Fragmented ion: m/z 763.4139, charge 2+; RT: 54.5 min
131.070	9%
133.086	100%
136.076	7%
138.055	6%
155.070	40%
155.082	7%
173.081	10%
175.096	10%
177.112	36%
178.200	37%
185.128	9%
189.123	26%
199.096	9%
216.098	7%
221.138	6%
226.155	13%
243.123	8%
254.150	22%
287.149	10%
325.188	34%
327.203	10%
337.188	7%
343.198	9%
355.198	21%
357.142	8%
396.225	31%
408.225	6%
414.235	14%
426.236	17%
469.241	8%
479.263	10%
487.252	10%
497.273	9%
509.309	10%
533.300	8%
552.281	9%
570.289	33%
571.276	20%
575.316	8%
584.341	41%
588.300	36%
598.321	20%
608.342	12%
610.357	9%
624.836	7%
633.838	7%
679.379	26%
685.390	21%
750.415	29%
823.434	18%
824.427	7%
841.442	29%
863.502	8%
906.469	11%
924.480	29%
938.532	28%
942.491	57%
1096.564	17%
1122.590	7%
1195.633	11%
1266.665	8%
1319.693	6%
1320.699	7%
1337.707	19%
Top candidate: QSTGLTPGVTPGVAALG (99%)
PTMs: none; Formula: C66H112N18O23; Calculated monoisotopic mass: 1524.8148 Da; Precursor error: -1.0 ppm; Measured neutral mass: 1524.813 Da; Order not shown by the fragments: Q1-S2, T3-L5, P7-V9, P11-G12, L16-G17
Peaks accounted for: {"y2": 189.123, "b2": 216.098, "internal PGV": 254.150, "internal PGVA": 325.188, "internal TPGV": 355.198, "b4-NH3": 357.142, "internal PGVAA": 396.225, "b5-H2O": 469.241, "b5": 487.252, "internal PGVAAL": 509.309, "b6-H2O": 570.289, "b6-NH3": 571.276, "y7": 584.341, "b6": 588.300, "y8": 685.390, "b9-H2O": 823.434, "b9": 841.442, "b10-H2O": 924.480, "y11": 938.532, "b10": 942.491, "b12": 1096.564, "b13": 1195.633, "b14": 1266.665, "b15-H2O": 1319.693, "b15-H2O M+1": 1320.699, "b15": 1337.707}

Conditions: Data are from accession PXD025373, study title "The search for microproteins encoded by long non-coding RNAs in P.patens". Sample species: Physcomitrium patens. Peptidomic mass spectrometry of the moss Physcomitrella patens was used to validate translation of small open reading frames predicted in long non-coding RNAs. The sample: material: gametophore; extract: endogenous peptides. No protease was added before measurement. The fragmentation method was HCD, and the measurements were made on Q Exactive HF.